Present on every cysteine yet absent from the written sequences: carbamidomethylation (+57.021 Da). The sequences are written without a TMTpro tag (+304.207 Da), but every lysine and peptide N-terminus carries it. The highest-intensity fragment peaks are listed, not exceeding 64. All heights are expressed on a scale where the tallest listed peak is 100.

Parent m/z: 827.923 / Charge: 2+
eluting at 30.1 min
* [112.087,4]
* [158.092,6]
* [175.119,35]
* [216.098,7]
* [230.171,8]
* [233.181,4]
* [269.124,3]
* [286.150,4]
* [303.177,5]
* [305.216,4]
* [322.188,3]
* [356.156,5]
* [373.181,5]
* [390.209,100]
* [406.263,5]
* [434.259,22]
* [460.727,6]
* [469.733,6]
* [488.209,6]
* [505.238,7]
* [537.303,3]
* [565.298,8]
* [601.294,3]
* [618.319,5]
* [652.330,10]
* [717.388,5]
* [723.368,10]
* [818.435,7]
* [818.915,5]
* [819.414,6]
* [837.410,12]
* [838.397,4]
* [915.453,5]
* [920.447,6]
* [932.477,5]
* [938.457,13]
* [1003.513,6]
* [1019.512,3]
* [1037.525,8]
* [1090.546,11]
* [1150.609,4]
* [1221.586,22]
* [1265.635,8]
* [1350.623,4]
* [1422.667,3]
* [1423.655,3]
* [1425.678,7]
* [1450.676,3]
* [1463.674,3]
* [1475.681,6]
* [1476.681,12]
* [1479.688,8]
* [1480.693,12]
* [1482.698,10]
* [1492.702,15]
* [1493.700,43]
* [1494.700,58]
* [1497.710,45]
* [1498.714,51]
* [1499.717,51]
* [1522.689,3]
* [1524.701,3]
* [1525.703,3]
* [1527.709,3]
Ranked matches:
* EMSANTVLDSQR, probability 0.99
Modifications: only the fixed ones | Formula: C61[13C]7H116N18[15N]2O25S | Theoretical neutral mass: 1653.8317 Da | Explained intensity: 49% | Backbone bonds with an ion: 11 of 11 | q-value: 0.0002 | Precursor neutral mass: 1653.831 Da
Fragment matches: 112.087 (Imm-R-NH3), 158.092 (y1-NH3), 175.119 (y1), 216.098 (internal NT), 286.150 (y2-NH3), 303.177 (y2), 305.216 (intact tag), 373.181 (y3-NH3), 390.209 (y3), 406.263 (a1), 434.259 (b1), 488.209 (y4-NH3), 505.238 (y4), 537.303 (a2), 565.298 (b2), 601.294 (y5-NH3), 618.319 (y5), 652.330 (b3), 717.388 (y6), 723.368 (b4), 818.435 (y7), 818.915 (parent-H2O^2), 819.414 (parent-NH3^2), 837.410 (b5), 915.453 (y8-NH3), 920.447 (b6-H2O), 932.477 (y8), 938.457 (b6), 1003.513 (y9), 1019.512 (b7-H2O), 1037.525 (b7), 1090.546 (y10), 1150.609 (b8), 1221.586 (y11), 1265.635 (b9)

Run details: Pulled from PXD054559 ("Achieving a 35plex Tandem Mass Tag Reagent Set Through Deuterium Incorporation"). Sample organism: Homo sapiens. Conditions of this sample: material: cells. Protease for the digest: trypsin. The experiment used HCD for fragmentation.